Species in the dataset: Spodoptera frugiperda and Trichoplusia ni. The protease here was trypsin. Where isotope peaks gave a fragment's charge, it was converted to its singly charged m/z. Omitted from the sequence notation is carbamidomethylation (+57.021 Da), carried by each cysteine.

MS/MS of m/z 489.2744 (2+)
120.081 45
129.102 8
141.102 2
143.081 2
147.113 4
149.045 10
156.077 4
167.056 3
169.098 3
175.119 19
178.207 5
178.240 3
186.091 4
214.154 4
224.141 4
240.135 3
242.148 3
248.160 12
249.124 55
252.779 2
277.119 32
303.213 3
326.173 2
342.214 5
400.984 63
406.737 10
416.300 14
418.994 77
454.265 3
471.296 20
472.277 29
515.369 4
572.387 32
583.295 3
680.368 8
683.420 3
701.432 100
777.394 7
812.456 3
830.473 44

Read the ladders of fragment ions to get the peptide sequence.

Since the precursor at m/z 489.2744 has charge 2+, its neutral mass is 976.534 Da.

y ions in order from the C-terminus, measured from water plus a proton (19.018):
y1 175.119: +156.101 = R
y2 303.213: +128.094 = K
y3 416.300: +113.087 = L/I
y4 515.369: +99.069 = V
y5 572.387: +57.018 = G
y6 701.432: +129.045 = E
y7 830.473: +129.041 = E
MH+ minus the last y ion: 147.07 = F

The peptide FEEGVIKR is the match, with a theoretical mass of 976.534 Da. The masses do not tell L from I, so that choice is not read from the ladders.

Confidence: 99%
Peak assignments: 701.43 y6; 249.12 a2; 120.08 imm F; 830.47 y7; 277.12 b2; 572.39 y5; 175.12 y1; 416.30 y3; 406.74 y7-H2O++; 342.21 y6-H2O++; 515.37 y4; 812.46 y7-H2O; 303.21 y2; 683.42 y6-H2O